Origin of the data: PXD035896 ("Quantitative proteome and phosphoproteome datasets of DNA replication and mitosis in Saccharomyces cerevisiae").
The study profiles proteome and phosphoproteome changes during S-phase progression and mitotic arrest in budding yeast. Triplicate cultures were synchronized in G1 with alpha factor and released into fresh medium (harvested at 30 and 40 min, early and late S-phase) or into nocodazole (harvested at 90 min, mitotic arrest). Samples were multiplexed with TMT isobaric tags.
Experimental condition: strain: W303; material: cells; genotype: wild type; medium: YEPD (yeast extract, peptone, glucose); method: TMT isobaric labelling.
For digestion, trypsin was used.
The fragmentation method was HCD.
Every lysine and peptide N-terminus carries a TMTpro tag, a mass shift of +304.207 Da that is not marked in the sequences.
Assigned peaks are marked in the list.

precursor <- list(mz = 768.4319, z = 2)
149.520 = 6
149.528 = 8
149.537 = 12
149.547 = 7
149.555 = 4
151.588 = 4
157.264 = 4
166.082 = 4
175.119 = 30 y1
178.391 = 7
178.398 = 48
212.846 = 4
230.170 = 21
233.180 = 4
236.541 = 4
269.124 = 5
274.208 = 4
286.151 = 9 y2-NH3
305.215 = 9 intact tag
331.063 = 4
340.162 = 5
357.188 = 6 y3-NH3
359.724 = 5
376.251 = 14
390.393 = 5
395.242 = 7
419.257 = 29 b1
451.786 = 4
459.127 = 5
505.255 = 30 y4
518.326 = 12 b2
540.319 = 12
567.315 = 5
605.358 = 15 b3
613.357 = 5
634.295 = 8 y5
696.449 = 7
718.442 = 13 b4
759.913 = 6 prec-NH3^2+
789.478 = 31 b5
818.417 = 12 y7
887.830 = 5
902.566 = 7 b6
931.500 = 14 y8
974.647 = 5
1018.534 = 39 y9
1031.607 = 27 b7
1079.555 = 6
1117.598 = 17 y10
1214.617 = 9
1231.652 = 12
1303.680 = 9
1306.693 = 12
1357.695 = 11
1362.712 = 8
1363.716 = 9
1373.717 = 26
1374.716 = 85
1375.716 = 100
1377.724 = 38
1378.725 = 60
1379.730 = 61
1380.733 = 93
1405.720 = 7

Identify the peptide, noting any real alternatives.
{"NVSLAIEMAQR": "99%"}

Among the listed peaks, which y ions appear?
y1, y4, y5, y7, y8, y9 and y10.